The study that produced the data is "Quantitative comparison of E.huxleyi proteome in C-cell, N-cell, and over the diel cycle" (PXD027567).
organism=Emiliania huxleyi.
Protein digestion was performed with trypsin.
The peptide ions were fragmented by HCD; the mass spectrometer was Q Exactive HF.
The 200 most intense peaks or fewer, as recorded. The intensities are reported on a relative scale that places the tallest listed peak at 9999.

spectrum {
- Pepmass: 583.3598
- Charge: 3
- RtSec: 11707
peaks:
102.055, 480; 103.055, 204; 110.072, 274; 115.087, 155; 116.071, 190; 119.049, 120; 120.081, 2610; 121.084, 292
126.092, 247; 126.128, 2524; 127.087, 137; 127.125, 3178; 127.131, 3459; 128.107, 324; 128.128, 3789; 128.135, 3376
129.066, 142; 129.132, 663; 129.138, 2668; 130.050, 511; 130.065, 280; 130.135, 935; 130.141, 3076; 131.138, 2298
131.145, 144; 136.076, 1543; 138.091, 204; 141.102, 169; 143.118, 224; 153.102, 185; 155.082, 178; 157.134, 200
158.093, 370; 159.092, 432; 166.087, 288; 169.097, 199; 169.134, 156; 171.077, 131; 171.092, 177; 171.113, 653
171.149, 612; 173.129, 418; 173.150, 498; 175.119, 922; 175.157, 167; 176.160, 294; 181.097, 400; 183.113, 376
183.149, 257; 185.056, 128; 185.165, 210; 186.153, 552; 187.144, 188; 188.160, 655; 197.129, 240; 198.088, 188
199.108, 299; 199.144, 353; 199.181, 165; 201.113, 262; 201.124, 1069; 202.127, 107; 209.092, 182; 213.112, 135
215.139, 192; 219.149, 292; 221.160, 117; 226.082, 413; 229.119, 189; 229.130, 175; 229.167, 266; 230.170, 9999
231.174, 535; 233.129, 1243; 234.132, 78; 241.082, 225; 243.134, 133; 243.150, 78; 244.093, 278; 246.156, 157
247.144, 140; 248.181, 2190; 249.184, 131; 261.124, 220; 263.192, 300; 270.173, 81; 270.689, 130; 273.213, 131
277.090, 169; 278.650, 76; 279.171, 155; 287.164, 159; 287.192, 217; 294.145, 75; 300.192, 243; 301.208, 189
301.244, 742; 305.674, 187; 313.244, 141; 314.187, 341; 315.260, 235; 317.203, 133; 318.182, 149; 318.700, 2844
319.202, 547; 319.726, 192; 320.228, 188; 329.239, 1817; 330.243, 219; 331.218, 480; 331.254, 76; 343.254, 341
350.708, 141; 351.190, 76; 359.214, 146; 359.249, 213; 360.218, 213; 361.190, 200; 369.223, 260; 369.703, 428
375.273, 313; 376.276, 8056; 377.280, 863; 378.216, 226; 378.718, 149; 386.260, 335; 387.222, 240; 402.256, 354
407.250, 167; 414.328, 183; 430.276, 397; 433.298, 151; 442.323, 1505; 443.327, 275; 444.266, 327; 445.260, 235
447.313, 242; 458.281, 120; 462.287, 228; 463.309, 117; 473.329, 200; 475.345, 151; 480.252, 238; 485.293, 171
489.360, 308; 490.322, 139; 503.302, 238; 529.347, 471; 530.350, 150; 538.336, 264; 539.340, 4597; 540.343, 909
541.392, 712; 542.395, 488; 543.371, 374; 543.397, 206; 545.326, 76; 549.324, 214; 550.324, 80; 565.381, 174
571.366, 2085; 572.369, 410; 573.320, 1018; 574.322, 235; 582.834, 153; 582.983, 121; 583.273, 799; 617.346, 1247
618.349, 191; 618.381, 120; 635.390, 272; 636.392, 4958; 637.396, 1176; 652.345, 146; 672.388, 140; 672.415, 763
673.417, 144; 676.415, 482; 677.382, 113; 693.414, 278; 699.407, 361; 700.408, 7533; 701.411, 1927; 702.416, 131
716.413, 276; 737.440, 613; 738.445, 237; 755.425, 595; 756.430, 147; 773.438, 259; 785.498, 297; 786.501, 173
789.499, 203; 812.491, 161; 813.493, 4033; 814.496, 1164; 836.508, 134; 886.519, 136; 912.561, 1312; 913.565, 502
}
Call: [+229.1629]-VLEEIVVTPYK[+229.1629]
Confidence: secure
Molecular formula: C77[13C]8H140N14[15N]2O22; Calculated mass: 1747.0537 Da; Precursor mass error: +2.2 ppm; Cleavages seen: 10 of 10; From protein: ABC transporter (ycf24, Q4G3E3); Location: 11-21
Peak assignments: 376.276 is y1, 539.340 is y2, 270.173 is y2^2, 636.392 is y3, 318.700 is y3^2, 737.440 is y4, 369.223 is y4^2, 836.508 is y5, 329.239 is b1, 442.323 is b2, 571.366 is b3, 700.408 is b4, 813.493 is b5, 912.561 is b6, 359.249 is y1-NH3, 618.381 is y3-H2O, 360.218 is y4-H2O^2, 301.244 is a1, 414.328 is a2, 543.371 is a3, 672.415 is a4, 785.498 is a5, 171.113 is internal TP-CO, 171.149 is internal VV-CO, 173.129 is internal VT-CO, 181.097 is internal TP-H2O, 183.113 is internal VT-H2O, 199.108 is internal TP, 199.144 is internal VV, 201.124 is internal VT, 215.139 is internal LE-CO, 233.129 is internal PY-CO, 243.134 is internal LE, 261.124 is internal PY, 300.192 is internal VVT, 102.055 is E immonium, 136.076 is Y immonium, 230.170 is tag ion, 126.128 is tag reporter, 127.125 is tag reporter, 127.131 is tag reporter, 128.128 is tag reporter, 128.135 is tag reporter, 129.132 is tag reporter, 129.138 is tag reporter, 130.135 is tag reporter, 130.141 is tag reporter, 131.138 is tag reporter, 131.145 is tag reporter, 202.127 is internal VT iso1, 231.174 is tag ion iso1, 234.132 is internal PY-CO iso1, 319.202 is y3^2 iso1, 330.243 is b1 iso1, 377.280 is y1 iso1, 443.327 is b2 iso1, 540.343 is y2 iso1, 572.369 is b3 iso1, 637.396 is y3 iso1, 673.417 is a4 iso1, 701.411 is b4 iso1, 702.416 is b4 iso2, 738.445 is y4 iso1, 786.501 is a5 iso1, 814.496 is b5 iso1, 913.565 is b6 iso1
Probable second peptide in the scan: [+229.1629]-TATNVNELFVAIAR, charge 3, m/z 583.34; its peaks: 175.119 is y1, 246.156 is y2, 402.256 is b2, 430.276 is y4, 503.302 is b3, 529.347 is y5, 617.346 is b4, 676.415 is y6, 716.413 is b5, 789.499 is y7